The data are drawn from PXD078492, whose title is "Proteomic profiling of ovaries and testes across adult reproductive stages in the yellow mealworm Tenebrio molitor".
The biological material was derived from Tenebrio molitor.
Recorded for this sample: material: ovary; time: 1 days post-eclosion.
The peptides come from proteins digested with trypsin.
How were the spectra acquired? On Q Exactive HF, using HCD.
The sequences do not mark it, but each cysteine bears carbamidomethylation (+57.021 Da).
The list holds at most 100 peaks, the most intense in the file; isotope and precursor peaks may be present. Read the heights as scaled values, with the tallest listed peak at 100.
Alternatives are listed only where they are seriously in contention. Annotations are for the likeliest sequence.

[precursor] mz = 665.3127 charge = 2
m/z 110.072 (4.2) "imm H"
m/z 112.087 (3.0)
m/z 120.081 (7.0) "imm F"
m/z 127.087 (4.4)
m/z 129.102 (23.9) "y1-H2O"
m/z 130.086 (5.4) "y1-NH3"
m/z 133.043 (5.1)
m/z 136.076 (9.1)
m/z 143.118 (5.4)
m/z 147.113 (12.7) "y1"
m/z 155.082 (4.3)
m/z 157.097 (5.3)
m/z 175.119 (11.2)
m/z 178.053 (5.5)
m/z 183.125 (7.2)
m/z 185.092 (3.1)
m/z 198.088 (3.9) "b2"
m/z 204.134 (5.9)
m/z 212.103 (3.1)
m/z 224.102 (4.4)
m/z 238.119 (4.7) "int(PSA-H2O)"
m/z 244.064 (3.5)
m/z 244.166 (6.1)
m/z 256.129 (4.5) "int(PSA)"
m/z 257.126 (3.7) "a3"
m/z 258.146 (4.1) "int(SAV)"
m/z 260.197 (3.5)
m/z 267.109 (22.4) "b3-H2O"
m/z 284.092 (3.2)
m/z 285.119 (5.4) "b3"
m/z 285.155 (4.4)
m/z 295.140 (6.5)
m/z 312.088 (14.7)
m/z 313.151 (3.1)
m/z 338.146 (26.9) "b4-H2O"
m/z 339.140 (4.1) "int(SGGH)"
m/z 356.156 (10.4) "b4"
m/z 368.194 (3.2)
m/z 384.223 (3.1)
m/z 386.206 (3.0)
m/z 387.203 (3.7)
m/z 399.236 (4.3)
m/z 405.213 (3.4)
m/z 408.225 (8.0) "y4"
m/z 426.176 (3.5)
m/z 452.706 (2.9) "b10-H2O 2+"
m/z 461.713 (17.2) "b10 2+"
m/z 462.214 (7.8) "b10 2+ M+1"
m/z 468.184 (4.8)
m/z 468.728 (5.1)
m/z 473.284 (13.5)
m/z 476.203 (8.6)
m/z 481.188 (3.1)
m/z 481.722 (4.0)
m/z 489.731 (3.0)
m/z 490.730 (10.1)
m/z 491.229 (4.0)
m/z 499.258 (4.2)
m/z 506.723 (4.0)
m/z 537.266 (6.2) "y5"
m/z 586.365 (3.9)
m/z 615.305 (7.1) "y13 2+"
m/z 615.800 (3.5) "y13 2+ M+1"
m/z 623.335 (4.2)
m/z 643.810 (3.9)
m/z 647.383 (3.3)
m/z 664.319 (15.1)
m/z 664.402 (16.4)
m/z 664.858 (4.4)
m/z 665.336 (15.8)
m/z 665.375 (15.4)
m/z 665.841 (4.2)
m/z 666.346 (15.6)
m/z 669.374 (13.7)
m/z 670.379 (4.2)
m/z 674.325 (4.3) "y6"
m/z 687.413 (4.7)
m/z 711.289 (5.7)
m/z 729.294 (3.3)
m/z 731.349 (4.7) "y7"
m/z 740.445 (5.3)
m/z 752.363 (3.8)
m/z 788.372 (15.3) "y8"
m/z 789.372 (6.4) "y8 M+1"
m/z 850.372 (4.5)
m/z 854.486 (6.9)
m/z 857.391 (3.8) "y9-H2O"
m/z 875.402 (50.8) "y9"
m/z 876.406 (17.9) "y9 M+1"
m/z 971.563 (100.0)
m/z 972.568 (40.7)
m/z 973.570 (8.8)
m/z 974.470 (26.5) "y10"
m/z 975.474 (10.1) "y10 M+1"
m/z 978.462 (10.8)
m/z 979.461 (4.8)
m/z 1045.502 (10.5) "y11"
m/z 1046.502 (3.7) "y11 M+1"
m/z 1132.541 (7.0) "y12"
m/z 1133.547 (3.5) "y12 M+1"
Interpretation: [Carbamyl]-GPSAVSGGHEGGFK
Confidence: good
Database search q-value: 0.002 | Protein match: Uncharacterized protein (GEV33_011196, A0A8J6HBY8) | Residues: 25-38 | Residues the ladder does not order: G11-F13